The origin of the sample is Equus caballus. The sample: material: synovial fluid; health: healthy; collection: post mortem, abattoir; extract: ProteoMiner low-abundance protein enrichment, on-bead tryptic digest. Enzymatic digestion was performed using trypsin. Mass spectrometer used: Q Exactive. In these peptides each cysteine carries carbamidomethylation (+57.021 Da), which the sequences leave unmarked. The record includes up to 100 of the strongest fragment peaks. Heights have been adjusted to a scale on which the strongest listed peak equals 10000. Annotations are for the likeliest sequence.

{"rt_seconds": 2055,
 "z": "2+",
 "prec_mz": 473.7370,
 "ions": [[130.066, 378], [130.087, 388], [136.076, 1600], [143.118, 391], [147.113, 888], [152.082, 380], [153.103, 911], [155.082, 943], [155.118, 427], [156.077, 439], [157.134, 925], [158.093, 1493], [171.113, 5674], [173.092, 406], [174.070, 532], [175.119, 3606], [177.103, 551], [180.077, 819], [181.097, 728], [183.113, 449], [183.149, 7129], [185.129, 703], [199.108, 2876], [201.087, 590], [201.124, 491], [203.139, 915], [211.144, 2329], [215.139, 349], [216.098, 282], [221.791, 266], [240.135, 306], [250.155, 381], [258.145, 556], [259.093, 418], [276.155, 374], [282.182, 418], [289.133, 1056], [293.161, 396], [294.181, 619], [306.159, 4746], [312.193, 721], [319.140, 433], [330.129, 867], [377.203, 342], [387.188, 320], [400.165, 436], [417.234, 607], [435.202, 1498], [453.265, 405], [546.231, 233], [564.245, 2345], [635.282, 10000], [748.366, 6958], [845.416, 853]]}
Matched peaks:
175.12: y1
306.16: y2
435.20: y3
564.25: y4
635.28: y5
748.37: y6
845.42: y7
199.11: b2
312.19: b3
158.09: y1-NH3
289.13: y2-NH3
546.23: y4-H2O
181.10: b2-H2O
294.18: b3-H2O
171.11: a2
157.13: internal LA-CO
173.09: internal AE-CO
183.15: internal PL-CO
185.13: internal LA
201.09: internal AE
211.14: internal PL
259.09: internal EE
282.18: internal PLA
330.13: internal AEE
Best hit: TPLAEEMR, almost certain, 99%
Modifications: none
Molecular formula: C39H67N11O14S
Error: +0.5 ppm
Share of listed intensity explained: 78%
Cleavages seen: 7 of 7
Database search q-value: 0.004
Termini: one end was not made by the enzyme
Residues whose order the peaks leave open: none